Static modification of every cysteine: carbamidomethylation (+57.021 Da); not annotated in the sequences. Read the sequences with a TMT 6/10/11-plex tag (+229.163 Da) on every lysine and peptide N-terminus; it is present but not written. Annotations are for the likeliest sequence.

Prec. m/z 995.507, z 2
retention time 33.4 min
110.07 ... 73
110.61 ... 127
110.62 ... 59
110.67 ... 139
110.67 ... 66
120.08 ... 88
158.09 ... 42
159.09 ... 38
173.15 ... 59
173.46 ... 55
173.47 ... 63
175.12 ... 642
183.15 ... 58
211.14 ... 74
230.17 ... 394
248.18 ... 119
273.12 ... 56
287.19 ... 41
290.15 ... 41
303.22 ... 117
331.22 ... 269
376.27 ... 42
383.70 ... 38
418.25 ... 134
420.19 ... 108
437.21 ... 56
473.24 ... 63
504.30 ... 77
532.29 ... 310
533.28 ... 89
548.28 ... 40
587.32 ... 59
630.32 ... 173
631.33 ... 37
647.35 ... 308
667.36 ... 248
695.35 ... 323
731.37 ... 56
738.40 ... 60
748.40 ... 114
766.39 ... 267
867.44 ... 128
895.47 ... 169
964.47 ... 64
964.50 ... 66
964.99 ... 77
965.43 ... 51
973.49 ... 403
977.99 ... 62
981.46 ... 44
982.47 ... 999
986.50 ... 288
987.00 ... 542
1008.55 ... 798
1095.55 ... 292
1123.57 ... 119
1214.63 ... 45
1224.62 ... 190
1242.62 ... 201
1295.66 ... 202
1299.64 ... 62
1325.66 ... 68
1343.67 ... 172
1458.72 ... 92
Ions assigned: 175.12 = y1; 290.15 = y2; 437.21 = y3; 647.35 = y5; 748.40 = y6; 895.47 = y7; 1008.55 = y8; 1123.57 = y9; 1224.62 = y10; 1295.66 = y11; 1458.72 = y12; 331.22 = b1; 418.25 = b2; 532.29 = b3; 695.35 = b4; 766.39 = b5; 867.44 = b6; 982.47 = b7; 1095.55 = b8; 1242.62 = b9; 1343.67 = b10; 158.09 = y1-17; 273.12 = y2-17; 420.19 = y3-17; 533.28 = y4-17; 630.32 = y5-17; 731.37 = y6-17; 965.43 = b7-17; 1325.66 = b10-18; 303.22 = a1; 504.30 = a3; 667.36 = a4; 738.40 = a5; 1214.63 = a9; 986.50 = p-18^2; 987.00 = p-17^2; 183.15 = int. PL-28; 211.14 = int. PL; 473.24 = int. PLFD; 120.08 = immonium F; 230.17 = cleaved tag
Rank 1: TSNYATDIFTPLFDR
Estimated confidence: confident
Also possible: nothing close
Mods: only the fixed ones
Chemical formula: C88[13C]4H137N20[15N]O28
Intensity explained: 82%
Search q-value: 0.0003
From protein: Alanine--tRNA ligase (ALA1, G0SF58)
Residues: 402-416
Stretches of unproven order: P11-L12

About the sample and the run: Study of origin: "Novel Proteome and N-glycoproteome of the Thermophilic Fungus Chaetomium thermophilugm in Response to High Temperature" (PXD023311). The sample was prepared from Thermochaetoides thermophila. Sample details: strain: CGMCC 3.17990; material: mycelium; medium: CCM medium; time: 3 days growth; temperature: 30, 50 and 55 °C mixed in one TMT set; fraction: 11. The enzyme used for digestion was trypsin. Acquisition: HCD on Q Exactive Plus.